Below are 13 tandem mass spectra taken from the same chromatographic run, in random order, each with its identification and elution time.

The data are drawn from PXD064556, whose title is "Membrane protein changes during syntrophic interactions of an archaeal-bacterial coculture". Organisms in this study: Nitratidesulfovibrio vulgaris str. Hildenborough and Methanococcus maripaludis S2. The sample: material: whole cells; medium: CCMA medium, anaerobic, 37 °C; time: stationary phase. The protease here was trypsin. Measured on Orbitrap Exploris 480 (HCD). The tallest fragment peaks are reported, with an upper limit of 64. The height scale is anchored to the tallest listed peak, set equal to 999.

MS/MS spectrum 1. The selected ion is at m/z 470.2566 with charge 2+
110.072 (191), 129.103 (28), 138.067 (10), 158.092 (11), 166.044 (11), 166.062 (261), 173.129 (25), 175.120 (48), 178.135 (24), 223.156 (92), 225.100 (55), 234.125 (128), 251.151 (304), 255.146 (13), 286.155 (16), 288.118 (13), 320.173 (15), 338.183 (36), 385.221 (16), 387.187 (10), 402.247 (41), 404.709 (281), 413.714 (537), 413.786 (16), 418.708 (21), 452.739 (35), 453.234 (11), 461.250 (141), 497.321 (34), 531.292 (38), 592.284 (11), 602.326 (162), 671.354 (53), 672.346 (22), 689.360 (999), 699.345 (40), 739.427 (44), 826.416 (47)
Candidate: IHSAEVQR 99%
What each peak is:
175.120  y(1)
402.247  y(3)
531.292  y(4)
602.326  y(5)
689.360  y(6)
826.416  y(7)
413.714  y(7)++
251.151  b(2)
338.183  b(3)
158.092  y(1)-NH3
286.155  y(2)-NH3
385.221  y(3)-NH3
671.354  y(6)-H2O
404.709  y(7)-H2O++
320.173  b(3)-H2O
223.156  a(2)
461.250  precursor-H2O++
225.100  int. HS
288.118  int. SAE
387.187  int. SAEV
110.072  H immonium
Eluted at 7.1 min

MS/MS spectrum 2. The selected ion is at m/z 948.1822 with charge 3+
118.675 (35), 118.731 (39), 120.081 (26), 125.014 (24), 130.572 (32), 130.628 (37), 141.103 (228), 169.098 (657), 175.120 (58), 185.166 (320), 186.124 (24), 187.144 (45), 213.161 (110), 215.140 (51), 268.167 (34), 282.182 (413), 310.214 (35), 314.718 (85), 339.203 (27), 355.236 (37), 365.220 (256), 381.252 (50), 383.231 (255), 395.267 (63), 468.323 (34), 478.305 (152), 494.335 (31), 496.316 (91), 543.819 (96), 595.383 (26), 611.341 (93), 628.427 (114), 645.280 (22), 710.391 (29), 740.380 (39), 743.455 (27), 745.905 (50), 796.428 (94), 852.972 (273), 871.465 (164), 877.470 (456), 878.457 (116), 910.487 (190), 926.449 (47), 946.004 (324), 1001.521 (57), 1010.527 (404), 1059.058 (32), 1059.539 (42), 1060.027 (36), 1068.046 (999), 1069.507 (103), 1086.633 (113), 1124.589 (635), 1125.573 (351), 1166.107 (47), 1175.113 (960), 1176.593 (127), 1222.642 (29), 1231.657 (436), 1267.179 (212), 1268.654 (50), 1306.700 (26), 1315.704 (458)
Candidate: LVPALTIDEADLTAFADTLEDILARR 99%
What each peak is:
175.120  y(1)
628.427  y(5)
314.718  y(5)++
743.455  y(6)
1086.633  y(9)
543.819  y(9)++
710.391  y(12)++
745.905  y(13)++
796.428  y(14)++
852.972  y(15)++
910.487  y(16)++
946.004  y(17)++
1010.527  y(18)++
1068.046  y(19)++
1124.589  y(20)++
1175.113  y(21)++
1231.657  y(22)++
1267.179  y(23)++
1315.704  y(24)++
877.470  y(24)+++
213.161  b(2)
310.214  b(3)
381.252  b(4)
494.335  b(5)
595.383  b(6)
1001.521  y(18)-H2O++
1166.107  y(21)-H2O++
1222.642  y(22)-H2O++
1306.700  y(24)-H2O++
185.166  a(2)
141.103  int. PA-CO
169.098  int. PA
187.144  int. LT-CO
215.140  int. LT
268.167  int. VPA
282.182  int. PAL
383.231  int. PALT
496.316  int. PALTI
611.341  int. PALTID
120.081  F immonium
Eluted at 56.6 min

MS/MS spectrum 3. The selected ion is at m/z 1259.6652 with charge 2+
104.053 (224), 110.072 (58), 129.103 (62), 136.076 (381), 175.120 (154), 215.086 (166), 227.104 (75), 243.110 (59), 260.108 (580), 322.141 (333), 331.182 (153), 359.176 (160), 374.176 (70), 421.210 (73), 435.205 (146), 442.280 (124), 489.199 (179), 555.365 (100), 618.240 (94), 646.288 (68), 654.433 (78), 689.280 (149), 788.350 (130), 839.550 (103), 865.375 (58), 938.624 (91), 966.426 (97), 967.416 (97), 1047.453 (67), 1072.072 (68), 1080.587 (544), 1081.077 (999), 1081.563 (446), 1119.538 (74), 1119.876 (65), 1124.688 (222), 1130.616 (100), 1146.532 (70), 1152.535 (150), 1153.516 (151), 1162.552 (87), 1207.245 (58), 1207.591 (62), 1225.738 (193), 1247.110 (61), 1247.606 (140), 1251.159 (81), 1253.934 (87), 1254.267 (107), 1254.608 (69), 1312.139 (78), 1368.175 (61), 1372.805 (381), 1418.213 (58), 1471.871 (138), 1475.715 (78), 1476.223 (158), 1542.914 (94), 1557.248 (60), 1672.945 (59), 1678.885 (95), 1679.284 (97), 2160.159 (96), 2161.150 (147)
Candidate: GAMVPEFDEAVFTGEVGKVLGPIR 99%
What each peak is:
175.120  y(1)
442.280  y(4)
555.365  y(5)
654.433  y(6)
839.550  y(8)
938.624  y(9)
1124.688  y(11)
1225.738  y(12)
1372.805  y(13)
1471.871  y(14)
1542.914  y(15)
2160.159  y(20)
1080.587  y(20)++
260.108  b(3)
359.176  b(4)
1047.453  b(10)
1146.532  b(11)
1072.072  y(20)-NH3++
331.182  a(4)
1251.159  precursor-NH3++
374.176  int. PEF
489.199  int. PEFD
618.240  int. PEFDE
689.280  int. PEFDEA
104.053  M immonium
2161.150  y(20) isotope
Likely co-fragmented peptide: SAYVNQYDVLEGIKEGGTFVLNSHWTSVEDMER (3+, m/z 1258.60): b(3) 322.141, b(4) 421.210, y(3) 435.205, y(7) 865.375, y(8) 966.426
Eluted at 45.4 min

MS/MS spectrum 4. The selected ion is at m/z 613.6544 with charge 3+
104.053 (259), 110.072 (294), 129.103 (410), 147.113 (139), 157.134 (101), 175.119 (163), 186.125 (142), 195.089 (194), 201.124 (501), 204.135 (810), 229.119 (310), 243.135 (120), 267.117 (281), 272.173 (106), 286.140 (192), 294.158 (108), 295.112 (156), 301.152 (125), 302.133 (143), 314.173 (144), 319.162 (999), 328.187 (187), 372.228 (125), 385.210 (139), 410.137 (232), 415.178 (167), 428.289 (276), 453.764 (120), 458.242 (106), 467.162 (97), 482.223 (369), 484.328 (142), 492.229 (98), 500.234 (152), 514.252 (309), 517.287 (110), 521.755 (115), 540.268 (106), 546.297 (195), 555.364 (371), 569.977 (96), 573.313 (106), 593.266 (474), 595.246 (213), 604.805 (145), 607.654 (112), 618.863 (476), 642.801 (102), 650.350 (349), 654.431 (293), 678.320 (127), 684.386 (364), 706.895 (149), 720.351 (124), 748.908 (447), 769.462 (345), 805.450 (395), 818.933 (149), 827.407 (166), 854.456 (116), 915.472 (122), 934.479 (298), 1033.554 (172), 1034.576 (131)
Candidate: MASHLHQAGHDVALVPR 99%
What each peak is:
175.119  y(1)
272.173  y(2)
186.125  y(3)++
484.328  y(4)
555.364  y(5)
654.431  y(6)
769.462  y(7)
453.764  y(8)++
1034.576  y(10)
650.350  y(12)++
706.895  y(13)++
517.287  y(14)+++
818.933  y(15)++
546.297  y(15)+++
854.456  y(16)++
569.977  y(16)+++
540.268  b(5)
593.266  b(11)++
642.801  b(12)++
678.320  b(13)++
573.313  y(11)-NH3++
607.654  precursor-H2O+++
286.140  int. DVA
104.053  M immonium
110.072  H immonium
Eluted at 12.7 min

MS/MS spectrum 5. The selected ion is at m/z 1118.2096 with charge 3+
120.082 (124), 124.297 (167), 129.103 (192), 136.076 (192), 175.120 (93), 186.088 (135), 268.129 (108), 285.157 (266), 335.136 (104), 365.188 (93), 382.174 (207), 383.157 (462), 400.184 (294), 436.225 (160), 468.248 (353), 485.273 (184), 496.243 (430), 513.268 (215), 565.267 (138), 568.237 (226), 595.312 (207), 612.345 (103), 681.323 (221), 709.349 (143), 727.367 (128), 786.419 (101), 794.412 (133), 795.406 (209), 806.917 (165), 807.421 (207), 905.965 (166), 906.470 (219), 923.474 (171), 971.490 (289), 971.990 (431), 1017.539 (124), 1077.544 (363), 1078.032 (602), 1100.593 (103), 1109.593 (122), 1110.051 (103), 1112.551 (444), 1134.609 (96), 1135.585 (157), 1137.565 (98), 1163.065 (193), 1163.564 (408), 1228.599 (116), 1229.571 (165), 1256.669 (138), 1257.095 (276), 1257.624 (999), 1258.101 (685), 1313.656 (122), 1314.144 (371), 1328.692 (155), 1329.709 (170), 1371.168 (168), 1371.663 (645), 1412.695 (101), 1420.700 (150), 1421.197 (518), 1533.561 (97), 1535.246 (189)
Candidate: QGVDIVDLGMGNPDMPTPQHIVDKMVEASMK 99%
What each peak is:
365.188  y(3)
436.225  y(4)
565.267  y(5)
923.474  y(8)
1137.565  y(10)
806.917  y(14)++
905.965  y(16)++
971.490  y(17)++
1077.544  y(19)++
1163.065  y(21)++
1228.599  y(22)++
1257.095  y(23)++
1371.168  y(25)++
1420.700  y(26)++
186.088  b(2)
285.157  b(3)
400.184  b(4)
513.268  b(5)
612.345  b(6)
727.367  b(7)
129.103  y(1)-H2O
268.129  b(3)-NH3
382.174  b(4)-H2O
383.157  b(4)-NH3
496.243  b(5)-NH3
595.312  b(6)-NH3
709.349  b(7)-H2O
485.273  a(5)
1112.551  precursor-NH3+++
807.421  y(14)++ isotope
906.470  y(16)++ isotope
971.990  y(17)++ isotope
1163.564  y(21)++ isotope
Eluted at 45.5 min

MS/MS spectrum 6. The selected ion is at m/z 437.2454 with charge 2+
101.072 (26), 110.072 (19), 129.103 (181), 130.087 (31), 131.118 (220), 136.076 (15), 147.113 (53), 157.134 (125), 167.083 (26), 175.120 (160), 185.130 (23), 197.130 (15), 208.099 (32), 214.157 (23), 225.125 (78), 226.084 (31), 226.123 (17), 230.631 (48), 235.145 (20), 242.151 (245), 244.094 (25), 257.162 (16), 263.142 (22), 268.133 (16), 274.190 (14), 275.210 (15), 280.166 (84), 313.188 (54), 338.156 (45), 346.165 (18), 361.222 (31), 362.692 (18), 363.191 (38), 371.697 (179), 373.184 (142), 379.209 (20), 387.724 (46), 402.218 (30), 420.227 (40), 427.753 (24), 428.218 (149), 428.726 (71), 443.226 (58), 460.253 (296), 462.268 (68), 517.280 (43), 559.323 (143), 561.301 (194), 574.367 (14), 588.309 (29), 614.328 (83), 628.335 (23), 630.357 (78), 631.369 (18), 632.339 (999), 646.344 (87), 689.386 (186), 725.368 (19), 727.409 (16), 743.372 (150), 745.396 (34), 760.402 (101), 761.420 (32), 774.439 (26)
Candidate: LQATPSTR 99%
What each peak is:
175.120  y(1)
460.253  y(4)
230.631  y(4)++
561.301  y(5)
632.339  y(6)
760.402  y(7)
242.151  b(2)
313.188  b(3)
443.226  y(4)-NH3
614.328  y(6)-H2O
743.372  y(7)-NH3
371.697  y(7)-H2O++
225.125  b(2)-NH3
214.157  a(2)
101.072  Q immonium
Eluted at 8.2 min

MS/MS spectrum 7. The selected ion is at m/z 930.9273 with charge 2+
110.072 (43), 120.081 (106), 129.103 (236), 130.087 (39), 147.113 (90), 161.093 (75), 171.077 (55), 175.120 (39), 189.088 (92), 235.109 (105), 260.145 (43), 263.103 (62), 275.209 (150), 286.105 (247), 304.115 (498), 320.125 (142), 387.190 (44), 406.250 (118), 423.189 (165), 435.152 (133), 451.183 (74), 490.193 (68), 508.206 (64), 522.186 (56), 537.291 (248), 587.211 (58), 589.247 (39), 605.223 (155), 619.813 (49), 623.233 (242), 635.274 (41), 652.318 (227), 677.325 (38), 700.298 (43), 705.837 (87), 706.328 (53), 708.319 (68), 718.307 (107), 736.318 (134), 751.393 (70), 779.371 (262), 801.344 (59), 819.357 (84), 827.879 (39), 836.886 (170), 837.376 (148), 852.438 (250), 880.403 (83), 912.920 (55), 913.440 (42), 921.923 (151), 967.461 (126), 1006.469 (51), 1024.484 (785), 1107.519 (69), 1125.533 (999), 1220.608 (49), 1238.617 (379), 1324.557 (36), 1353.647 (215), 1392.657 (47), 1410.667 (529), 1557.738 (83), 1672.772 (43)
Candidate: TSDFGDLTGDTVDMMKK 99%
What each peak is:
147.113  y(1)
275.209  y(2)
406.250  y(3)
537.291  y(4)
652.318  y(5)
751.393  y(6)
852.438  y(7)
967.461  y(8)
1024.484  y(9)
1125.533  y(10)
1238.617  y(11)
619.813  y(11)++
1353.647  y(12)
677.325  y(12)++
1410.667  y(13)
705.837  y(13)++
1557.738  y(14)
779.371  y(14)++
1672.772  y(15)
836.886  y(15)++
880.403  y(16)++
189.088  b(2)
304.115  b(3)
451.183  b(4)
508.206  b(5)
623.233  b(6)
736.318  b(7)
1324.557  b(13)
129.103  y(1)-H2O
130.087  y(1)-NH3
1006.469  y(9)-H2O
1107.519  y(10)-H2O
1220.608  y(11)-H2O
1392.657  y(13)-H2O
827.879  y(15)-H2O++
171.077  b(2)-H2O
286.105  b(3)-H2O
490.193  b(5)-H2O
605.223  b(6)-H2O
718.307  b(7)-H2O
819.357  b(8)-H2O
161.093  a(2)
423.189  a(4)
708.319  a(7)
921.923  precursor-H2O++
235.109  int. DF-CO
260.145  int. MK
263.103  int. DF
320.125  int. DFG
387.190  int. GDLT
435.152  int. DFGD
120.081  F immonium
Eluted at 29.5 min

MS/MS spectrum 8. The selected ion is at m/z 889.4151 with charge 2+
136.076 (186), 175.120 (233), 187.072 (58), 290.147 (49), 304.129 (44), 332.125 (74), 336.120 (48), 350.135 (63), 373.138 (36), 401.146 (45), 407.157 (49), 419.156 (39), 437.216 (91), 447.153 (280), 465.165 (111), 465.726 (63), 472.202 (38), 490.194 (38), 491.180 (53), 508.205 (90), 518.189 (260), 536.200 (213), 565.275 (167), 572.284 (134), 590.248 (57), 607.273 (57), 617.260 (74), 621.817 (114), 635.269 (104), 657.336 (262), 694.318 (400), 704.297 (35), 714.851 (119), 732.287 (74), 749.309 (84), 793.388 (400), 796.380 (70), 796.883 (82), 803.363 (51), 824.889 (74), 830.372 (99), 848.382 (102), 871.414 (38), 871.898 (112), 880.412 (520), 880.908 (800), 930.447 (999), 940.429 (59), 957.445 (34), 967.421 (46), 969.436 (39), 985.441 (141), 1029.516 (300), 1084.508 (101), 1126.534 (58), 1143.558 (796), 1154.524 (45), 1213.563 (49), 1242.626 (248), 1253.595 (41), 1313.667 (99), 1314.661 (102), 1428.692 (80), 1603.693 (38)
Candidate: EGYDAVNVHVEQFDR 99%
What each peak is:
175.120  y(1)
290.147  y(2)
437.216  y(3)
565.275  y(4)
694.318  y(5)
793.388  y(6)
930.447  y(7)
465.726  y(7)++
1029.516  y(8)
1143.558  y(9)
572.284  y(9)++
1242.626  y(10)
621.817  y(10)++
1313.667  y(11)
657.336  y(11)++
1428.692  y(12)
714.851  y(12)++
796.380  y(13)++
824.889  y(14)++
187.072  b(2)
350.135  b(3)
465.165  b(4)
536.200  b(5)
635.269  b(6)
749.309  b(7)
848.382  b(8)
985.441  b(9)
1084.508  b(10)
1213.563  b(11)
1126.534  y(9)-NH3
332.125  b(3)-H2O
447.153  b(4)-H2O
518.189  b(5)-H2O
617.260  b(6)-H2O
732.287  b(7)-NH3
830.372  b(8)-H2O
967.421  b(9)-H2O
508.205  a(5)
607.273  a(6)
957.445  a(9)
880.412  precursor-H2O++
880.908  precursor-NH3++
336.120  int. GYD
407.157  int. GYDA
136.076  Y immonium
796.883  y(13)++ isotope
1314.661  y(11) isotope
Eluted at 24.9 min

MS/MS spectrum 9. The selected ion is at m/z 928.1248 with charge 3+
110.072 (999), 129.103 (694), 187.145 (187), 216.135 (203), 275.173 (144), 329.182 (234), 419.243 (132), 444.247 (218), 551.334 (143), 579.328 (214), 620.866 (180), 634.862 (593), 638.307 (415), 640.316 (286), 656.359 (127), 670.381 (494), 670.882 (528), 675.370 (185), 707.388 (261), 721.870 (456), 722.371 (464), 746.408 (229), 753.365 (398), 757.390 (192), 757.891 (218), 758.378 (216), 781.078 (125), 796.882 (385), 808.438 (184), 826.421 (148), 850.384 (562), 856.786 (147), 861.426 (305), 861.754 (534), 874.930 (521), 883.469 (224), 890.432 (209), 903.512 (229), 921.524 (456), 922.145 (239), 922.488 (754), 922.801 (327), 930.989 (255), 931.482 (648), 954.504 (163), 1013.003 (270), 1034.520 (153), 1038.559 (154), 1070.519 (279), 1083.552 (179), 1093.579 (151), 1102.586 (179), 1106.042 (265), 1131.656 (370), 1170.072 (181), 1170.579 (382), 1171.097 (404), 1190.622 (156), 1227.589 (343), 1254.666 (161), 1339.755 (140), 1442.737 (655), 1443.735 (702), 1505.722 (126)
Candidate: LSKDQADYIGVSPEGPFKPDHYRY 99%
What each peak is:
638.307  y(4)
850.384  y(6)
640.316  y(10)++
1505.722  y(12)
753.365  y(12)++
796.882  y(13)++
874.930  y(15)++
931.482  y(16)++
1013.003  y(17)++
1070.519  y(18)++
1106.042  y(19)++
1170.072  y(20)++
1227.589  y(21)++
861.426  y(22)+++
890.432  y(23)+++
444.247  b(4)
758.378  b(7)
1034.520  b(9)
1190.622  b(11)
722.371  int. PFKPDH
110.072  H immonium
861.754  y(22)+++ isotope
1170.579  y(20)++ isotope
Likely co-fragmented peptide: TLNLHQTIPLHAPYVEAHATGIEQK (3+, m/z 927.83): y(2) 275.173, b(3) 329.182, b(5) 579.328, y(6) 675.370, b(6) 707.388, y(7) 746.408, b(7) 808.438, y(8) 883.469, b(8) 921.524, y(9) 954.504, y(10) 1083.552, b(10) 1131.656, b(12) 1339.755, y(13) 1442.737
Eluted at 25.7 min

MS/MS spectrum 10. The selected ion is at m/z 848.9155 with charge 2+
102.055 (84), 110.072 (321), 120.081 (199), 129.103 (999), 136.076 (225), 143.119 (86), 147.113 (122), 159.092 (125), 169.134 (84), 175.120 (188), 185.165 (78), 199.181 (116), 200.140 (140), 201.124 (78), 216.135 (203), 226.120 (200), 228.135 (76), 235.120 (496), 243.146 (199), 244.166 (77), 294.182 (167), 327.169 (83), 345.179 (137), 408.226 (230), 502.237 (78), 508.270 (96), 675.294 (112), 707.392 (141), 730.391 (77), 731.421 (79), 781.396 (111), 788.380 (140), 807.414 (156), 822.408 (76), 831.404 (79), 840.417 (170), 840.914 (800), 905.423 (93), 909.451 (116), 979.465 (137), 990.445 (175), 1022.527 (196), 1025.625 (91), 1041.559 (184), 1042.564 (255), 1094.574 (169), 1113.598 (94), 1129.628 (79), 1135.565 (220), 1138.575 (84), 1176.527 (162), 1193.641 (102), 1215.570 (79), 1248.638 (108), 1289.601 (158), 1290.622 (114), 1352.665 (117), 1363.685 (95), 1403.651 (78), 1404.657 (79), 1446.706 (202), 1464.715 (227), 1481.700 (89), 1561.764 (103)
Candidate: SKESQDISDWINKF 99%
What each peak is:
294.182  y(2)
408.226  y(3)
707.392  y(5)
822.408  y(6)
909.451  y(7)
1022.527  y(8)
1352.665  y(11)
1481.700  y(12)
216.135  b(2)
345.179  b(3)
675.294  b(6)
788.380  b(7)
990.445  b(9)
1176.527  b(10)
1289.601  b(11)
1403.651  b(12)
327.169  b(3)-H2O
102.055  E immonium
120.081  F immonium
159.092  W immonium
1404.657  b(12) isotope
Eluted at 37.0 min

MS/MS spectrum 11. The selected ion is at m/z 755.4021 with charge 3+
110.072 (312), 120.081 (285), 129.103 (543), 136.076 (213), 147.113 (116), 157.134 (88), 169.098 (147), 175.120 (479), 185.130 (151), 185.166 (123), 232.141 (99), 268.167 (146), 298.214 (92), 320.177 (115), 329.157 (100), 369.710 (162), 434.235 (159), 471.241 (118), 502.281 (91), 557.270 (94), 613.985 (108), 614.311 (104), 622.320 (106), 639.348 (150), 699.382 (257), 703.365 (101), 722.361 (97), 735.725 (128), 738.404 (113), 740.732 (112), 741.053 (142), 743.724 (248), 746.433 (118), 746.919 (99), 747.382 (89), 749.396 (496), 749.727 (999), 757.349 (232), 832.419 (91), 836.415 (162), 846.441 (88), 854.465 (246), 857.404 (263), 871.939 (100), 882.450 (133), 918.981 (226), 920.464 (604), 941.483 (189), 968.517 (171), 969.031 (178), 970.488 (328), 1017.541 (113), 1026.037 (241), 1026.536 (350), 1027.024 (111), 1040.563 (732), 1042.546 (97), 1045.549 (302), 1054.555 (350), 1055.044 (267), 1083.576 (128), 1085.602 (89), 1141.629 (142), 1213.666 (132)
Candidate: GRDVEAEIALTLEEVHGGGRR 99%
What each peak is:
175.120  y(1)
502.281  y(5)
639.348  y(6)
320.177  y(6)++
738.404  y(7)
369.710  y(7)++
434.235  y(8)++
854.465  y(16)++
918.981  y(17)++
968.517  y(18)++
1026.037  y(19)++
329.157  b(3)
557.270  b(5)
757.349  b(7)
941.483  b(9)
471.241  b(9)++
1054.555  b(10)
1045.549  b(20)++
622.320  y(6)-NH3
749.396  precursor-H2O+++
749.727  precursor-NH3+++
157.134  int. IA-CO
185.130  int. IA
298.214  int. IAL
110.072  H immonium
1026.536  y(19)++ isotope
Eluted at 32.6 min

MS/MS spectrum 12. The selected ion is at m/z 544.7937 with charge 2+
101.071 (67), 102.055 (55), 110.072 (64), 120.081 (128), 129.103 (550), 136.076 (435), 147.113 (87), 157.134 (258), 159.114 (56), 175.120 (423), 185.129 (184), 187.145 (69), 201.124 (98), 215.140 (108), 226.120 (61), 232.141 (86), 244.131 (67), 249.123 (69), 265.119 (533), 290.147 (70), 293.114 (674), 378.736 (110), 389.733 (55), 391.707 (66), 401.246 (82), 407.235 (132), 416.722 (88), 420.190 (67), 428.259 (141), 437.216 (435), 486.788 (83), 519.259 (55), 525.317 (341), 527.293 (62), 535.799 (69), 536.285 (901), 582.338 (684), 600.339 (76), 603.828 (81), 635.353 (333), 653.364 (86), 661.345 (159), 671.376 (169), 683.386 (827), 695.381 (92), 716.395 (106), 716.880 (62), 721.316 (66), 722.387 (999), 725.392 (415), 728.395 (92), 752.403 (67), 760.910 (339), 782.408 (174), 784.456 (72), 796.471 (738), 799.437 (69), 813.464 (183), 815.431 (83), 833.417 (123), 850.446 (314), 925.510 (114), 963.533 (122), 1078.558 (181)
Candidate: YELTGPPVGR 99%
What each peak is:
175.120  y(1)
232.141  y(2)
428.259  y(4)
525.317  y(5)
582.338  y(6)
683.386  y(7)
796.471  y(8)
925.510  y(9)
293.114  b(2)
389.733  y(8)-H2O++
265.119  a(2)
536.285  precursor-NH3++
187.145  int. LT-CO
215.140  int. LT
102.055  E immonium
136.076  Y immonium
Likely co-fragmented peptide: LAKDKDIQSVVFDR (3+, m/z 545.31): b(2) 185.129, y(2) 290.147, y(3) 437.216, y(5) 635.353, b(6) 671.376, y(6) 722.387, b(7) 784.456, y(7) 850.446, y(8) 963.533, y(9) 1078.558
Eluted at 21.5 min

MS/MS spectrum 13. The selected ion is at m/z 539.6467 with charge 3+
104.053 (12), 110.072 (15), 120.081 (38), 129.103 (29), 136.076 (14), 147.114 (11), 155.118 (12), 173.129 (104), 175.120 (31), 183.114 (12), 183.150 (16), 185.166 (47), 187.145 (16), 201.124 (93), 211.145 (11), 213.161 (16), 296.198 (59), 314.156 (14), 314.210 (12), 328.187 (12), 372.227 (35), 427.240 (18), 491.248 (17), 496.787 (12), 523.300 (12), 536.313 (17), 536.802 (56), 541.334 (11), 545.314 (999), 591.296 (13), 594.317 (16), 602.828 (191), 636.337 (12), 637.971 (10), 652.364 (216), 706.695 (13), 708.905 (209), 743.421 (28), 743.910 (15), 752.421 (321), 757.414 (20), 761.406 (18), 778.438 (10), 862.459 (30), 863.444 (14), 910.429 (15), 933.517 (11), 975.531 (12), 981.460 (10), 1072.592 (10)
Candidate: LSLVDPLTGLYNRR 99%
What each peak is:
175.120  y(1)
778.438  y(6)
496.787  y(8)++
545.314  y(9)++
602.828  y(10)++
652.364  y(11)++
708.905  y(12)++
752.421  y(13)++
201.124  b(2)
314.210  b(3)
761.406  y(6)-NH3
862.459  y(7)-NH3
1072.592  y(9)-NH3
536.313  y(9)-H2O++
536.802  y(9)-NH3++
594.317  y(10)-NH3++
743.421  y(13)-H2O++
743.910  y(13)-NH3++
183.114  b(2)-H2O
296.198  b(3)-H2O
173.129  a(2)
183.150  int. PL-CO
185.166  int. LV-CO
211.145  int. PL
213.161  int. LV
328.187  int. LVD
136.076  Y immonium
Eluted at 34.7 min